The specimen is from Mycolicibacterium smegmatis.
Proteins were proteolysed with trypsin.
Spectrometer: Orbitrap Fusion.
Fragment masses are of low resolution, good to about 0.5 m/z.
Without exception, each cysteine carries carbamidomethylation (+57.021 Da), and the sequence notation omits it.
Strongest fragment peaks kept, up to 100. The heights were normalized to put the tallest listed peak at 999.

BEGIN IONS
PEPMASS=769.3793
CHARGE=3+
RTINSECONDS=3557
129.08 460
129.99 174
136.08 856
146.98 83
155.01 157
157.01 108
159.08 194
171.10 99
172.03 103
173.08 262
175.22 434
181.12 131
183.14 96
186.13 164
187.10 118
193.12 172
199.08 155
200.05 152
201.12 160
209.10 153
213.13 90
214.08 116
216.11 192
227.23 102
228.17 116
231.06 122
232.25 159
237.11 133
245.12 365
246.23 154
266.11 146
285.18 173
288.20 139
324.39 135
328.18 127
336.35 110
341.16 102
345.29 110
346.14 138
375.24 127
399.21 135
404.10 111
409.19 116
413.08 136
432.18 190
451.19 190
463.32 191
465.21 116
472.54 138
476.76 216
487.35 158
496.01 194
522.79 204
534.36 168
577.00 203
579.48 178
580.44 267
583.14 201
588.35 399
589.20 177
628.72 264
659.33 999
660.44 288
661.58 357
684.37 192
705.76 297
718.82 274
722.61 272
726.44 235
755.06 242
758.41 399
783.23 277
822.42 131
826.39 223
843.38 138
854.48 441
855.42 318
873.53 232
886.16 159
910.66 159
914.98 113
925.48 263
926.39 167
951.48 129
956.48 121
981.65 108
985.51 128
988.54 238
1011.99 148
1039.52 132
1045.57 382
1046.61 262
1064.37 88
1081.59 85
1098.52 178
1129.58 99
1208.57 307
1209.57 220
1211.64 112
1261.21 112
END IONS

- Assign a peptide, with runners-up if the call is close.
  ILSHQFGAPM[Oxidation]YGDDVATLQAR (99%)

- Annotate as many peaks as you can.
    175.22 y1+
  487.35 y4+
  588.35 y5+
  659.33 y6+
  758.41 y7+
  873.53 y8+
  988.54 y9+
  1045.57 y10+
  1208.57 y11+
  227.23 b2+
  451.19 b4+
  726.44 b6+
  854.48 b8+
  951.48 b9+
  1098.52 b10+
  910.66 b17++
  228.17 y2-H2O+
  136.08 immonium Y
  589.20 y5+ 13C
  660.44 y6+ 13C
  1046.61 y10+ 13C
  1209.57 y11+ 13C